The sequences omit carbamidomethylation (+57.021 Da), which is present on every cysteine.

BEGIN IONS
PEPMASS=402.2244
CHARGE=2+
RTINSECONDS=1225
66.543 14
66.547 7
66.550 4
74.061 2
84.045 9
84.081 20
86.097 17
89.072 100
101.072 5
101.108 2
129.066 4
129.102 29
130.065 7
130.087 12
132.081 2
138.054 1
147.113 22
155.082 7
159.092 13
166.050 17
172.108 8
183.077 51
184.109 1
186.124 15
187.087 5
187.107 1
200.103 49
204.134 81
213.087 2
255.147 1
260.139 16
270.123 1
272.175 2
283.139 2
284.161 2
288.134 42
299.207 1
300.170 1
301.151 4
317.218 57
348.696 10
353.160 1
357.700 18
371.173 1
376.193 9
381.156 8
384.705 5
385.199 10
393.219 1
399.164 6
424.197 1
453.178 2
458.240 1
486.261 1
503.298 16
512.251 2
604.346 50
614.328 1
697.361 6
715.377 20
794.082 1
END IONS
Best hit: AQTWLGK
Posterior probability: 0.50
Other possibilities: AQTWIGK 0.50
The sequence fits with Ile and with Leu.
Neutral mass: 802.434 Da
Assignments, taking the likeliest candidate: {"T immonium": 74.061, "Q-17 immonium": 84.045, "K-17 immonium": 84.081, "L/I immonium": 86.097, "Q immonium": 101.072, "K immonium": 101.108, "y1-18": 129.102, "y1-17": 130.087, "y1": 147.113, "W immonium": 159.092, "a2": 172.108, "b2-17": 183.077, "y2-18": 186.124, "y2-17": 187.107, "b2": 200.103, "y2": 204.134, "internal-TW-28": 260.139, "internal-TW-18": 270.123, "internal-WL-28": 272.175, "b3-18": 283.139, "internal-TW": 288.134, "y3-18": 299.207, "internal-WL": 300.170, "b3": 301.151, "y3": 317.218, "y6-18(2+)": 357.700, "precursor-18(2+)": 393.219, "internal-TWLG": 458.240, "y4": 503.298, "y5": 604.346, "y6-17": 715.377}

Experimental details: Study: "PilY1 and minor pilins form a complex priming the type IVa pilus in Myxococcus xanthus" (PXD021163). Taxonomy: Myxococcus xanthus DK 1622. Experimental condition: strain: DK1622 derivative. Proteins were cut into peptides with trypsin. The experiment used Q Exactive as its mass spectrometer.